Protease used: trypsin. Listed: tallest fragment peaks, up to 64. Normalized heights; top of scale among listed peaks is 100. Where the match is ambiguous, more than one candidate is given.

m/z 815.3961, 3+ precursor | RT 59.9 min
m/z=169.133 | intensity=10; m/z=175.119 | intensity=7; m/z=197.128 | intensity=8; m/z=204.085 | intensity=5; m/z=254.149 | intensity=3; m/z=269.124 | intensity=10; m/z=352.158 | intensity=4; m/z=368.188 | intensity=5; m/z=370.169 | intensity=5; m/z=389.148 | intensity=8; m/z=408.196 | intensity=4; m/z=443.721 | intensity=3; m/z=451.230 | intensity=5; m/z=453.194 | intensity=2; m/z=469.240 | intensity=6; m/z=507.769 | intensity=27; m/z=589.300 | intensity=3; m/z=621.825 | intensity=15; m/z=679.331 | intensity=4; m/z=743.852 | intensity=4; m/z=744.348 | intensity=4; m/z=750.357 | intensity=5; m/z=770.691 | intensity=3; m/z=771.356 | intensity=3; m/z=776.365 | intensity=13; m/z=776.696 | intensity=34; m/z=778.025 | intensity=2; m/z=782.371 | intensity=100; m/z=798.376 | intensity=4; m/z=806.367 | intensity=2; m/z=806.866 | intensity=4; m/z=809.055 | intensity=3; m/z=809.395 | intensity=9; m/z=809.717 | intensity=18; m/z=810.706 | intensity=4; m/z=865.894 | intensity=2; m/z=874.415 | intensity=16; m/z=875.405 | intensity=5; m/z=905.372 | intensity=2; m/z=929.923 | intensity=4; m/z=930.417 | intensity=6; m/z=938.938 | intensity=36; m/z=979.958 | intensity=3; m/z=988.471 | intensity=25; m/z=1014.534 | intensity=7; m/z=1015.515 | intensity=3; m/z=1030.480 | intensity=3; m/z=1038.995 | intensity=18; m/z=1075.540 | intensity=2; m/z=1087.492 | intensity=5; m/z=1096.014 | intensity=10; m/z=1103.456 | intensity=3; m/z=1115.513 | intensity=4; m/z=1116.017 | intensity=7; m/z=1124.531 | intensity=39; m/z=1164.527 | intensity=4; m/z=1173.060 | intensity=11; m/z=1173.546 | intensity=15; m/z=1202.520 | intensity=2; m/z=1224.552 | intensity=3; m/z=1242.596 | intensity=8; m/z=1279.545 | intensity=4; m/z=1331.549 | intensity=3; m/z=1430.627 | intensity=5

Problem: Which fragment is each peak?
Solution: {"y1": 175.119, "y4": 589.300, "y6^2": 408.196, "y7^2": 443.721, "y8": 1014.534, "y8^2": 507.769, "y10^2": 621.825, "y11^2": 679.331, "y12^2": 743.852, "y14^2": 874.415, "y15^2": 938.938, "y16^2": 988.471, "y17^2": 1038.995, "y18^2": 1096.014, "y19^2": 1124.531, "y20^2": 1173.060, "y20^3": 782.371, "b2": 197.128, "b3": 254.149, "b4": 368.188, "b5": 469.240, "b10": 1087.492, "b11": 1202.520, "b13": 1430.627, "y6-17": 798.376, "y14-17^2": 865.894, "y15-18^2": 929.923, "y15-17^2": 930.417, "y16-17^2": 979.958, "y17-17^2": 1030.480, "y19-18^2": 1115.513, "y19-17^2": 1116.017, "y20-17^2": 1164.527, "b5-18": 451.230, "b14-17^2": 771.356, "b15-17^2": 806.866, "a2": 169.133, "precursor-18^3": 809.395, "precursor-17^3": 809.717, "internal PGN": 269.124, "internal PGNT": 370.169, "y12^2 isotope": 744.348}

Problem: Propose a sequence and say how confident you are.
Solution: VPGNTVENFEDIDKAPEERER - confident